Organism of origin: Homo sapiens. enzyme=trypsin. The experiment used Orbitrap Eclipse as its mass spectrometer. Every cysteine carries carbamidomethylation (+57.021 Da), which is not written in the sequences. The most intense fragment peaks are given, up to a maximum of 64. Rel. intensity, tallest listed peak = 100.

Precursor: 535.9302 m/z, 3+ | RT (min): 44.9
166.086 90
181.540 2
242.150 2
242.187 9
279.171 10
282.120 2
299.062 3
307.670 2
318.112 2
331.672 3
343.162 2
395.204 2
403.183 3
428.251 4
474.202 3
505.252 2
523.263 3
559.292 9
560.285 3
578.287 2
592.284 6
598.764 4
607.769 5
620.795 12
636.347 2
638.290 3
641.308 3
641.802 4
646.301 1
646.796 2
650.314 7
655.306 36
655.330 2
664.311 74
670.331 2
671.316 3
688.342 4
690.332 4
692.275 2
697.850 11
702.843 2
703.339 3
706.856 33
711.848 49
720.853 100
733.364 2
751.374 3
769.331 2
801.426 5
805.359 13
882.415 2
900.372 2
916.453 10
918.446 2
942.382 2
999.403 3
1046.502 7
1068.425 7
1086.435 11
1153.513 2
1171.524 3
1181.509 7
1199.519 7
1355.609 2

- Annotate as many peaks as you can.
  y1 166.086; y2 279.171; y5 560.285; y6 688.342; y7 801.426; y8 916.453; b2 242.187; b4 428.251; b5 559.292; b6 690.332; b7 805.359; b7 2+ 403.183; b8 918.446; b9 1046.502; b10 2+ 592.284; b11 2+ 620.795; b12 2+ 664.311; b13 2+ 720.853; y6-H2O 670.331; y6-NH3 671.316; b12-H2O 2+ 655.306; b13-H2O 2+ 711.848; int(LQ) 242.150; int(HGS) 282.120; int(GEM) 318.112; int(HGSL) 395.204

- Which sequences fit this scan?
  LKGEMMDLQHGSLF (0.99)

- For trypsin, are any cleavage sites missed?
  missed=1; after K2.

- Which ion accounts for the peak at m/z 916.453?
  m/z 916.453 = y8; the last 8 residues (DLQHGSLF), charge 1+.

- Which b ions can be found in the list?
  b2, b4, b5, b6, b7, b8, b9, b10, b11, b12 and b13.